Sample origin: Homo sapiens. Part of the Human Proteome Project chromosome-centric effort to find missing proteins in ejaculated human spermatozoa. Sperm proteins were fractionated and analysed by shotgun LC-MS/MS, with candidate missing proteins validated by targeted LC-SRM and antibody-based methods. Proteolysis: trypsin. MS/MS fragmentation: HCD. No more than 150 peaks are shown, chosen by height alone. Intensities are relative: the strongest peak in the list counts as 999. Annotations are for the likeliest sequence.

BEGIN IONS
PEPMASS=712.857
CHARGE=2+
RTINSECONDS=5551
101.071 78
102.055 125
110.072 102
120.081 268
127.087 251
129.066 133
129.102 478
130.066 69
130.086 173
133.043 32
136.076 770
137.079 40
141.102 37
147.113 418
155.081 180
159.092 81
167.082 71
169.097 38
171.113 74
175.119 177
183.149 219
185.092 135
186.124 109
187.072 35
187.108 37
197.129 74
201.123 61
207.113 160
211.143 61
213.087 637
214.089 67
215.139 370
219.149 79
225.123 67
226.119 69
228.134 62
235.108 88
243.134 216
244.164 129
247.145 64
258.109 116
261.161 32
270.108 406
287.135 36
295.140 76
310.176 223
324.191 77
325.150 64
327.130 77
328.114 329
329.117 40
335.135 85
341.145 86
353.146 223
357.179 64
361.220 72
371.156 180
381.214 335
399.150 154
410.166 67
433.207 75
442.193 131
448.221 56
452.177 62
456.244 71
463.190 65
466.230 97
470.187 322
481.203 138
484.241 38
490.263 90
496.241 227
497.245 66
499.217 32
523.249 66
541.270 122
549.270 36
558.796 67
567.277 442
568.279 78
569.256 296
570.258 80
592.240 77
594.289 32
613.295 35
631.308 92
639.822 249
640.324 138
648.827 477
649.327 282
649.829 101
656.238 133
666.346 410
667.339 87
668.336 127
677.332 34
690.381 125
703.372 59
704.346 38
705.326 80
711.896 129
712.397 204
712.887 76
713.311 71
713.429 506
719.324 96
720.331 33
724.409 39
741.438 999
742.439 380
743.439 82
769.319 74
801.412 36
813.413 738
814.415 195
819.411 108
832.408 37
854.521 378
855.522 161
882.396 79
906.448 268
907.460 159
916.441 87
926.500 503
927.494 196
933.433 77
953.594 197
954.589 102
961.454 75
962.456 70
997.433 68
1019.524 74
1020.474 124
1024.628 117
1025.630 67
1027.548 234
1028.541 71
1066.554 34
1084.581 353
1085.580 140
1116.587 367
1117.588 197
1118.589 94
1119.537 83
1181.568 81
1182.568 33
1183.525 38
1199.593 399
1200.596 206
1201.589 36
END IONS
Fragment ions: 101.071: a2+, 120.081: imm(F), 129.066: b2+, 129.102: y1-H2O+, 130.086: y1-NH3+, 136.076: imm(Y), 137.079: imm(Y) iso1, 147.113: y1+, 226.119: b3+, 258.109: ADA internal, 270.108: GPN[Deamidated] internal, 310.176: y2+, 327.130: GPN[Deamidated]G internal, 341.145: b4+, 357.179: VADA internal, 371.156: PN[Deamidated]GT internal, 381.214: y3+, 433.207: FVAD internal, 481.203: b6-H2O+, 484.241: PN[Deamidated]GTL internal, 496.241: y4+, 497.245: y4+ iso1, 499.217: b6+, 549.270: y5-H2O+, 567.277: y5+, 568.279: y5+ iso1, 594.289: b7-H2O+, 631.308: PN[Deamidated]GTLF internal, 639.822: y12-H2O++, 640.324: y12-H2O++ iso1, 648.827: y12++, 649.327: y12++ iso1, 649.829: y12++ iso2, 666.346: y6+, 668.336: y13-H2O++, 677.332: y13++, 704.346: precursor-NH3++, 813.413: y7+, 814.415: y7+ iso1, 926.500: y8+, 1027.548: y9+, 1066.554: y10-H2O+, 1199.593: y11+, 1200.596: y11+ iso1
Candidate: AGPN[Deamidated]GTLFVADAYK
Chance of being right: 0.99
Modified residues: deamidation on N4
Intensity explained: 40%
Cleavages seen: 13 of 13
Source protein: Adipocyte plasma membrane-associated protein (APMAP, Q9HDC9)
Residues: 157-170
Observed mass: 1423.699 Da
Order not fixed by the main ion series: none